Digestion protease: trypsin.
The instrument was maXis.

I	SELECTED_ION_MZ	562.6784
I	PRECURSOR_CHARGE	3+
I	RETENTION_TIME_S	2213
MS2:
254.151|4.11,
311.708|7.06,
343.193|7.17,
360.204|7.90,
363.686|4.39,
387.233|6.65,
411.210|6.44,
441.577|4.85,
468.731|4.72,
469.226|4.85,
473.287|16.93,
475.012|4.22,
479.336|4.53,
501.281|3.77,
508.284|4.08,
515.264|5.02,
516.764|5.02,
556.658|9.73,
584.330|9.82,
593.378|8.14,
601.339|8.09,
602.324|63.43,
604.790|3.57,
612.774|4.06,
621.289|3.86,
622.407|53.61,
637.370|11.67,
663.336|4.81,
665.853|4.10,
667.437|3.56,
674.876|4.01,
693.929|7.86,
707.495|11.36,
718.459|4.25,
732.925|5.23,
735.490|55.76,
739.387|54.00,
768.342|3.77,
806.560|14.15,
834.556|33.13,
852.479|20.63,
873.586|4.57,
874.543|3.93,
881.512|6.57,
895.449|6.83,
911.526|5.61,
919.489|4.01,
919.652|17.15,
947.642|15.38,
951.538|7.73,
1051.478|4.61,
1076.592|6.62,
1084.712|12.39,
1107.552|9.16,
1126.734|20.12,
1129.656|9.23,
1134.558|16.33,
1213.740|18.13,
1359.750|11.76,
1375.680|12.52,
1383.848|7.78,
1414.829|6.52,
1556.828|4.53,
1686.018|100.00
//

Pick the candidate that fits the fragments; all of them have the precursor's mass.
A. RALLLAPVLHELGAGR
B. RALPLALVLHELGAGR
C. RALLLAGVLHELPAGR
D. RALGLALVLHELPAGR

Candidate B, RALPLALVLHELGAGR.

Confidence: 0.99
What each peak is: 1686.018 (precursor), 602.324 (y(6)), 735.490 (b(7)), 739.387 (y(7)), 622.407 (b(6)), 834.556 (b(8)), 852.479 (y(8)), 1213.740 (b(11)), 919.652 (a(9)), 473.287 (y(5)), 947.642 (b(9)), 806.560 (a(8)), 1084.712 (b(10)), 707.495 (a(7)), 360.204 (y(4)), 1383.848 (b(13)), 951.538 (y(9)), 311.708 (b(6)++), 718.459 (b(7)-NH3)